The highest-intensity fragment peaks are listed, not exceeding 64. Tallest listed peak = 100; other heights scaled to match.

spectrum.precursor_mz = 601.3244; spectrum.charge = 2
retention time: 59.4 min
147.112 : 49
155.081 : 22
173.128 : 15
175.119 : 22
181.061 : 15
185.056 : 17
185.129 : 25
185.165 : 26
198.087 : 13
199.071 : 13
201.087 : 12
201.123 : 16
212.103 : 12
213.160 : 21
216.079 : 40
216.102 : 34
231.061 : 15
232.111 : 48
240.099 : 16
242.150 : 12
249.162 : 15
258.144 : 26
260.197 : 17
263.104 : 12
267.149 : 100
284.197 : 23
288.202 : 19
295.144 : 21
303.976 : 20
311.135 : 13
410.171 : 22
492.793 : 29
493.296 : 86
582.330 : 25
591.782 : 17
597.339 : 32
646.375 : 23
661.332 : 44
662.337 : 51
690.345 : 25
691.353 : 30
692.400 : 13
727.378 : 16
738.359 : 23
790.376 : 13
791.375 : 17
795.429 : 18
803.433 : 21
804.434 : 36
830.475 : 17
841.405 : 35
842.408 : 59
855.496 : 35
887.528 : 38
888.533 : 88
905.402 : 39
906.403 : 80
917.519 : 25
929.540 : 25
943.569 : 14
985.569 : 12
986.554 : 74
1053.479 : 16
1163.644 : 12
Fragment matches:
147.112,y1
198.087,b2-H2O
199.071,b2-NH3
260.197,y2
646.375,y6
929.540,y9
986.554,y10
Interpretation: SQGPSVDLSALK [90%]
PTMs: none
Monoisotopic mass: 1200.6350 Da
Matched intensity: 12%
Backbone bonds with an ion: 5 of 11
Organism: Bos taurus
Precursor neutral mass: 1200.634 Da
Order taken from the database: S1-Q2, P4-V6, D7-A10
Probably mixed in: FFDEPM[+15.9949]ELR, 2+, precursor 600.27. Ions: y1 175.119, y2 288.202, b2 295.144, b3 410.171, y5 661.332, y6 790.376, y7 905.402

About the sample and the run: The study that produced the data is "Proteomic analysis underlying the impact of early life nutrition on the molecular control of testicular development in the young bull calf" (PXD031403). Sample source (organism): Bos taurus. Protease for the digest: trypsin. The instrument in this experiment was Q Exactive; ions were fragmented by HCD.